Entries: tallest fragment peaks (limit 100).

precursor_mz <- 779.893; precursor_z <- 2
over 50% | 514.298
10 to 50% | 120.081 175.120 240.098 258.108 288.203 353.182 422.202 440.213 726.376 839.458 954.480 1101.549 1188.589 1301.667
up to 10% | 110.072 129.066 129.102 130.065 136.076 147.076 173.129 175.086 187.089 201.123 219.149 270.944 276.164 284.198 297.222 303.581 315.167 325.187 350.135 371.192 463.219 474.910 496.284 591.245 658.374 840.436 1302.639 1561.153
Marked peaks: 175.120 (y_1 +R) | 288.203 (y_2 +L) | 514.298 (y_4 +PE) | 726.376 (y_6 +PD) | 839.458 (y_7 +L) | 954.480 (y_8 +D) | 1101.549 (y_9 +F) | 1188.589 (y_10 +S) | 1301.667 (y_11 +L) | 258.108 (b_2 +EQ) | 371.192 (b_3 +L) | 496.284 (y_4-H2O) | 240.098 (b_2-H2O) | 353.182 (b_3-H2O) | 440.213 (b_4-H2O) | 173.129 (internal LS-CO) | 201.123 (internal LS) | 350.135 (internal SFD) | 463.219 (internal LSFD) | 120.081 (Imm-F)
Best candidate: EQLSFDLPDPELR
Match confidence: near certain, 99%
Modified residues: none
Formula: C69H107N17O24
Monoisotopic mass: 1557.7675 Da
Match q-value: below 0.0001
From protein: Neural cell adhesion molecule L1 (L1CAM, A0A3Q1MLS9)
Organism: Bos taurus

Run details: Sampled organism(s): Bos taurus. Sample details: strain: German Holstein; material: kidney cortex and medulla; medium: total mixed ration, 15% crude protein. Digest: trypsin. The data come from Q Exactive HF.